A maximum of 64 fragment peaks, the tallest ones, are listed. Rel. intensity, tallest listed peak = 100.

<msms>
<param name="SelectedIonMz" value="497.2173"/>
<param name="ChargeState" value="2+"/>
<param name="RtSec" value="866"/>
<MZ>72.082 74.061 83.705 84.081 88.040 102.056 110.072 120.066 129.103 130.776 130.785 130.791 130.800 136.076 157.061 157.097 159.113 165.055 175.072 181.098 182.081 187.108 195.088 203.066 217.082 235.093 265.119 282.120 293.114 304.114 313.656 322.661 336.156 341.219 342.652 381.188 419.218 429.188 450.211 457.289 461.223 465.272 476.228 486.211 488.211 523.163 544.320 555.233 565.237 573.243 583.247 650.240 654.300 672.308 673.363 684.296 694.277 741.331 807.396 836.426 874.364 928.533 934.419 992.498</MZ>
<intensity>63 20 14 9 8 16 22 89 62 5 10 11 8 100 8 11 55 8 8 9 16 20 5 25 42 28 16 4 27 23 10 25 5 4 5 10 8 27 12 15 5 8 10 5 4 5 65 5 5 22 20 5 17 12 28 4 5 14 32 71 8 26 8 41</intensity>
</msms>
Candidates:
- YQHGSVSDT [firm, 99%]
Molecular formula: C41H60N12O17 | Mass error: +0.1 ppm | Share of listed intensity explained: 43% | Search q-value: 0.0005 | Protein match: Plakophilin-2 (PKP2, Q99959) | Stretches of unproven order: Y1-H3
Peak assignments: 72.082 = Imm-V | 74.061 = Imm-T | 88.040 = Imm-D | 102.056 = y(1)-H2O | 110.072 = Imm-H | 120.066 = y(1) | 136.076 = Imm-Y | 217.082 = y(2)-H2O | 235.093 = y(2) | 282.120 = HGS internal | 304.114 = y(3)-H2O | 342.652 = y(7)-H2O++ | 381.188 = HGSV internal | 429.188 = b(3) | 486.211 = b(4) | 488.211 = parent-H2O++ | 555.233 = b(5)-H2O | 573.243 = b(5) | 654.300 = b(6)-H2O | 672.308 = b(6) | 684.296 = y(7)-H2O | 741.331 = b(7)-H2O | 874.364 = b(8)
Another precursor seems to contribute: GVYESGPRK (2+), giving 157.097 = b(2) | 457.289 = y(4) | 544.320 = y(5) | 673.363 = y(6) | 836.426 = y(7)

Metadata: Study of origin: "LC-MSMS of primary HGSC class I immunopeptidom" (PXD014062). Organism(s): Homo sapiens. Experimental condition: material: ovarian tumor tissue; clinical group: high-grade serous ovarian carcinoma; extract: MHC class I immunoprecipitated peptides (W6/32). The analysis was done without digesting the sample with a protease. Mass spectrometer: Q Exactive HF.